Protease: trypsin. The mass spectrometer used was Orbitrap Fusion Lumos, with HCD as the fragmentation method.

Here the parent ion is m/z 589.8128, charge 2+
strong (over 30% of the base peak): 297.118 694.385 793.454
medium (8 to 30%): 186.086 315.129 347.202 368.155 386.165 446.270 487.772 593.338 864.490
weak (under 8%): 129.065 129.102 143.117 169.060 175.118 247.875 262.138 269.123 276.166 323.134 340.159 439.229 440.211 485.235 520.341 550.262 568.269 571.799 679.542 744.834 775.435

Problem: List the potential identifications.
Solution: {"EGQAVTFVATR": "99%"}

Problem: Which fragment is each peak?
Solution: 694.385 y6, 297.118 b3-H2O, 793.454 y7, 864.490 y8, 368.155 b4-H2O, 593.338 y5, 446.270 y4, 347.202 y3, 315.129 b3, 487.772 y9-H2O 2+, 386.165 b4, 186.086 internal GQ, 169.060 b2-H2O, 276.166 y2, 175.118 y1, 568.269 b6-H2O, 485.235 b5

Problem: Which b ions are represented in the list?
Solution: b3, b4 and b5.

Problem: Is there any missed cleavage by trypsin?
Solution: No.

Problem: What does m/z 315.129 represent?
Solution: The peak at m/z 315.129 is b3: the first 3 residues (EGQ), charge 1+.

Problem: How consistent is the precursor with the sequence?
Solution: Calculated m/z: 589.8118; error: +1.6 ppm.